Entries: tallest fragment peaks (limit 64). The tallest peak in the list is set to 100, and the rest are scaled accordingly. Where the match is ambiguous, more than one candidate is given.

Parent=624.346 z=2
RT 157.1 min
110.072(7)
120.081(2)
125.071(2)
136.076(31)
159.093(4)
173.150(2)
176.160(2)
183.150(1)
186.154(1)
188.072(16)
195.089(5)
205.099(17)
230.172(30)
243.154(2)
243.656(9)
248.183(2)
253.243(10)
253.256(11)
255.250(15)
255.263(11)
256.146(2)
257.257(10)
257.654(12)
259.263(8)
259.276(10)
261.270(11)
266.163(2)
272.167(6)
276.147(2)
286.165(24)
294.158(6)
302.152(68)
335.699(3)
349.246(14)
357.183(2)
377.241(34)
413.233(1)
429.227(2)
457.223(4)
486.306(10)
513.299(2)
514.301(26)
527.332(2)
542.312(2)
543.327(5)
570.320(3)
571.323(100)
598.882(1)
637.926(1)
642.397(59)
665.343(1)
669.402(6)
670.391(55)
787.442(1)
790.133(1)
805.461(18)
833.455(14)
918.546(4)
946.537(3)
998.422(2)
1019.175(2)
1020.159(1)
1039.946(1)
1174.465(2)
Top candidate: (tmt)-FHGVYLPW
Confidence: 0.99
Molecular formula: C61[13C]4H87N12[15N]O12
Theoretical neutral mass: 1246.6702 Da
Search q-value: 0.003
Protein: Vitellogenin (MGAL_10B083961, A0A8B6F3S5)
Protein positions: 2215-2222
Observed mass: 1246.677 Da
Ions assigned:
110.072(7) [imm(H)]
120.081(2) [imm(F)]
125.071(2) [?]
136.076(31) [imm(Y)]
159.093(4) [imm(W)]
173.150(2) [?]
176.160(2) [?]
183.150(1) [?]
186.154(1) [?]
188.072(16) [?]
195.089(5) [int(HG)]
205.099(17) [y1+]
230.172(30) [intact tag]
243.154(2) [?]
243.656(9) [?]
248.183(2) [?]
253.243(10) [?]
253.256(11) [?]
255.250(15) [?]
255.263(11) [?]
256.146(2) [?]
257.257(10) [?]
257.654(12) [?]
259.263(8) [?]
259.276(10) [?]
261.270(11) [?]
266.163(2) [?]
272.167(6) [?]
276.147(2) [?]
286.165(24) [?]
294.158(6) [int(HGV)]
302.152(68) [y2+]
335.699(3) [b4++]
349.246(14) [a1+]
357.183(2) [?]
377.241(34) [b1+]
413.233(1) [?]
429.227(2) [?]
457.223(4) [int(HGVY)]
486.306(10) [a2+]
513.299(2) [b7-H2O++]
514.301(26) [b2+]
527.332(2) [?]
542.312(2) [?]
543.327(5) [a3+]
570.320(3) [?]
571.323(100) [b3+]
598.882(1) [?]
637.926(1) [?]
642.397(59) [a4+]
665.343(1) [?]
669.402(6) [?]
670.391(55) [b4+]
787.442(1) [?]
790.133(1) [?]
805.461(18) [a5+]
833.455(14) [b5+]
918.546(4) [a6+]
946.537(3) [b6+]
998.422(2) [?]
1019.175(2) [?]
1020.159(1) [?]
1039.946(1) [?]
1174.465(2) [?]

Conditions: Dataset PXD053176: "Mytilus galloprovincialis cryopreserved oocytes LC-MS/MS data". Sample species: Mytilus galloprovincialis. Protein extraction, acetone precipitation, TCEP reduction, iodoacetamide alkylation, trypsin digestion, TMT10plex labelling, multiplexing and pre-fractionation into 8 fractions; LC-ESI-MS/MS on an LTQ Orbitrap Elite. Conditions of this sample: material: oocytes; multiplexed conditions: seawater control, DMSO 1.5 M, ethylene glycol 1.5 M, each cryoprotectant with flash freezing or monitored slow freezing; fraction: 8. Proteins were proteolysed with trypsin. Note that the instrument was LTQ Orbitrap Elite.